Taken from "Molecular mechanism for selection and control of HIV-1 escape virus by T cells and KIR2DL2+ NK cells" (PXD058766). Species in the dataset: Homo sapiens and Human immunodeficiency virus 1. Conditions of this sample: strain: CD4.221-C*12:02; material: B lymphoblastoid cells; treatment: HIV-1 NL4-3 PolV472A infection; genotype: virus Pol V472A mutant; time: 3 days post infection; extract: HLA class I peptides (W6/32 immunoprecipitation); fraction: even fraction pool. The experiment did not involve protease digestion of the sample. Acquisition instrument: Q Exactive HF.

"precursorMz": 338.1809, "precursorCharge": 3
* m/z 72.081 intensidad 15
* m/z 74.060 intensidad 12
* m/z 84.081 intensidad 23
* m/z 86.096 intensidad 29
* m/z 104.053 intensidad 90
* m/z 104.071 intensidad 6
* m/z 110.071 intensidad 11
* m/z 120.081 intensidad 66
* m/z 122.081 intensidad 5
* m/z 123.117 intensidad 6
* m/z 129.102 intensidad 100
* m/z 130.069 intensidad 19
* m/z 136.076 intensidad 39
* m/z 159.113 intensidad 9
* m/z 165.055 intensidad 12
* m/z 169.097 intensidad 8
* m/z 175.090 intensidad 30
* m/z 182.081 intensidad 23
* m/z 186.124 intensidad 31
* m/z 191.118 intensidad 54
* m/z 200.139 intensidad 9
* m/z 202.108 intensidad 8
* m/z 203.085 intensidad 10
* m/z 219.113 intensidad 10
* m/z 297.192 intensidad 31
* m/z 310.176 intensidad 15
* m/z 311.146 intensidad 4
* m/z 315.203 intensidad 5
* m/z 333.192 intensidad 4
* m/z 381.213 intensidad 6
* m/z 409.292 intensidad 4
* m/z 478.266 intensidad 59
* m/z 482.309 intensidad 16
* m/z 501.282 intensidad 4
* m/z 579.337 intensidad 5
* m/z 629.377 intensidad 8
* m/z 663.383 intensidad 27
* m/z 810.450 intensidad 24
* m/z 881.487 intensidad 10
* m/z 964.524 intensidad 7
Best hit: MAFGKPAKY, probability 99%
Mods: none
Formula: C48H73N11O11S
Mass error: -0.3 ppm
Matched intensity: 67%
Protein's organism: Homo sapiens
Residues the ladder does not order: G4-K5
Assignments: 84.081 -> imm(K-NH3) | 104.053 -> imm(M) | 120.081 -> imm(F) | 136.076 -> imm(Y) | 169.097 -> internal PA | 175.090 -> a2+ | 182.081 -> y1+ | 186.124 -> internal GK | 191.118 -> internal AF-CO | 200.139 -> internal AK | 203.085 -> b2+ | 219.113 -> internal AF | 297.192 -> internal KPA | 310.176 -> y2+ | 333.192 -> internal FGK | 381.213 -> y3+ | 478.266 -> y4+ | 663.383 -> y6+ | 810.450 -> y7+ | 881.487 -> y8+